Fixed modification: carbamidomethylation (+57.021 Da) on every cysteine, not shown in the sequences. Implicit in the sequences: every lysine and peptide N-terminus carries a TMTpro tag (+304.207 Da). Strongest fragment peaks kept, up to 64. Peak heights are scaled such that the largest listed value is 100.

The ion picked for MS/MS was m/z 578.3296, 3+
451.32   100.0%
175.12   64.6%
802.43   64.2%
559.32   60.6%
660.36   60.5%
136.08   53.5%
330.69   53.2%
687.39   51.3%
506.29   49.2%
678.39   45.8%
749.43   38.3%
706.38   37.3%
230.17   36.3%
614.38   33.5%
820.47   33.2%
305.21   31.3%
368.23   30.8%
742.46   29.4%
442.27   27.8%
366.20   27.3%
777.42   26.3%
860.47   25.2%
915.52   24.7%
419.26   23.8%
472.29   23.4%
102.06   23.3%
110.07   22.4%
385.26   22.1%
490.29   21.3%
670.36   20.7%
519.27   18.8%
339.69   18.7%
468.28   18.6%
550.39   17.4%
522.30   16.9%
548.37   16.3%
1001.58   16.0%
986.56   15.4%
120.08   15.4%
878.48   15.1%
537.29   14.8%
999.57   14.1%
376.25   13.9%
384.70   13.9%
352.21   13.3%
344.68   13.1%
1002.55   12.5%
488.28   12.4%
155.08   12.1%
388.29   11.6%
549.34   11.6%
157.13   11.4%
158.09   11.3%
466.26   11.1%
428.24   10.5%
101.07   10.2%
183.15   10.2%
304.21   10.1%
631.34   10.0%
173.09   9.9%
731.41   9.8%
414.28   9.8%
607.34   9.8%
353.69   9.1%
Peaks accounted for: 451.32 y1 +K, 614.38 y2 +Y, 376.25 b1 +A, 490.29 b2 +N, 670.36 y10-18^2, 472.29 b2-18, 559.32 b3-18, 549.34 a3, 102.06 E immonium, 136.08 Y immonium, 305.21 tag ion
Rank 1: ANSEATLGAYK
Match confidence: 0.98
Formula: C64[13C]14H127N15[15N]4O24 | Calculated mass: 1731.9652 Da | Intensity explained: 24% | Backbone bonds with an ion: 4 of 10 | Protein match: Fructose-bisphosphate aldolase 6, cytosolic (FBA6, Q9SJQ9) | Location: 328-338 | Measured neutral mass: 1731.967 Da | Order not shown by the fragments: S3-A9

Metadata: Species sampled: Arabidopsis thaliana. Sample conditions: material: seedlings; medium: MS solid medium. Protease used: trypsin. Fragmentation was carried out by HCD, with Q Exactive HF as the instrument.